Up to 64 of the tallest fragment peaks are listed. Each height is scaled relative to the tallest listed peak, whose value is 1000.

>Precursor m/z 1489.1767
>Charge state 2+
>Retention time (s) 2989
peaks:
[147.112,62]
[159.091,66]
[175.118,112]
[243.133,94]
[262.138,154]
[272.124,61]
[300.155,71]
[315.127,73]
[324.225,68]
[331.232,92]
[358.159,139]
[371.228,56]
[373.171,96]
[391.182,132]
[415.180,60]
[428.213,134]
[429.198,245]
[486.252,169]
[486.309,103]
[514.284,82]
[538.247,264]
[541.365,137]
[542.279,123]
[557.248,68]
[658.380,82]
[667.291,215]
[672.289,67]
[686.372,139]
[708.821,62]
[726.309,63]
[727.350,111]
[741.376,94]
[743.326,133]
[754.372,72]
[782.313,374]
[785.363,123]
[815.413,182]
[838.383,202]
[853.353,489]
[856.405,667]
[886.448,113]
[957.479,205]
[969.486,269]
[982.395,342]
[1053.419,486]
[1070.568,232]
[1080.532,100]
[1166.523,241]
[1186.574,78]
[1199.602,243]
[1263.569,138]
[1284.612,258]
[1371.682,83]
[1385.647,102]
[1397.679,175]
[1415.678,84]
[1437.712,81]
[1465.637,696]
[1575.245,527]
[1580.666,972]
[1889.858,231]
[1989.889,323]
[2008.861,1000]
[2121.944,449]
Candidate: IEDAIDQAIEWLDGNQLAEADEFEDK
Match confidence: 0.99
Other candidates: nothing close
Elemental formula: C129H193N31O50
Theoretical neutral mass: 2976.3513 Da
Error: -4.2 ppm
Neutral mass: 2976.339 Da
Order not shown by the fragments: I1-E2, D6-Q7, E10-W11, G14-Q16
Fragment ions:
- y_1, 147.112
- y_2, 262.138
- y_3, 391.182
- y_4, 538.247
- y_5, 667.291
- y_6, 782.313
- y_7, 853.353
- y_8, 982.395
- y_9, 1053.419
- y_10, 1166.523
- y_13, 1465.637
- y_14, 1580.666
- y_17, 2008.861
- y_18, 2121.944
- b_2, 243.133
- b_3, 358.159
- b_4, 429.198
- b_5, 542.279
- b_7, 785.363
- b_8, 856.405
- b_9, 969.486
- b_11, 1284.612
- b_12, 1397.679
- y_3-18, 373.171
- b_8-18, 838.383
- a_5, 514.284
- int. AEA, 272.124
- int. DAI, 300.155
- int. DQA, 315.127
- int. DAID, 415.180
- int. AIDQ, 428.213
- immonium W, 159.091

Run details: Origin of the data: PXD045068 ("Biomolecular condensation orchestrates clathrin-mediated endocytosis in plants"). Sample species: Arabidopsis thaliana. Conditions of this sample: strain: PSB-D; material: cell suspension culture. The digest was prepared with trypsin. Instrument = Q Exactive.